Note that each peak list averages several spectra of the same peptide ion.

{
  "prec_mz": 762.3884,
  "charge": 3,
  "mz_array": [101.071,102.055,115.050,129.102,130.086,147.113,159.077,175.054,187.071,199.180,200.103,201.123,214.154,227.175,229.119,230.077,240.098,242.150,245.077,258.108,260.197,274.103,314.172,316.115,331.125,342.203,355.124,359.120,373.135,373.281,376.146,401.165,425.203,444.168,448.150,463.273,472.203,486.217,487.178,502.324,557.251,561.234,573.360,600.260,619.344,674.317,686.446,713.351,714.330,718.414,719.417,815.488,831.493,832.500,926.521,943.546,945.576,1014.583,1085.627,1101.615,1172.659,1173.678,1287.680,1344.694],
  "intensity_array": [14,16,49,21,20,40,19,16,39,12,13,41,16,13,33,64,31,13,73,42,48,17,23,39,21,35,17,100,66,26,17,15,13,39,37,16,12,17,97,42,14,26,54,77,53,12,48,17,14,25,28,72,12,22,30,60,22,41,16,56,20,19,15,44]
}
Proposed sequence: [+43.0058]-ADEQILDIGDASAQELAEILK
Conf.: very strong
Mods: carbamylation on the N-terminus; Backbone bonds with an ion: 19 of 20; Protein match: Phosphoglycerate kinase (pgk, P0A799); Protein's organism: Escherichia coli; Residues the ladder does not order: D7-I8
Ion assignments:
359.12  b3
487.18  b4
600.26  b5
245.08  internal-DE
815.49  y7
373.14  internal-DEQ
230.08  b2
943.55  y8
1101.62  y10
573.36  y5
115.05  b1
686.45  y6
260.20  y2
1344.69  y13
258.11  internal-EQ
502.32  y4
201.12  internal-LD-CO
1014.58  y9
147.11  y1
187.07  internal-DA
342.20  internal-ILD
229.12  internal-LD
240.10  internal-EQ-H2O
926.52  y8-NH3
373.28  y3
314.17  internal-ELA
331.13  a3
129.10  y1-H2O
1172.66  y11
130.09  y1-NH3
159.08  internal-AS
1173.68  y11 13C
486.22  internal-DEQI
713.35  b6
274.10  internal-DAS
355.12  internal-DEQ-H2O
463.27  y8-H2O++
214.15  internal-QI-CO
102.06  imm(E)
401.17  internal-DIGD
1287.68  y12
101.07  imm(Q)
200.10  internal-AQ
242.15  internal-QI
227.18  internal-IL
199.18  internal-IL-CO

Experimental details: The analysed material came from Escherichia coli. Fragmented by HCD.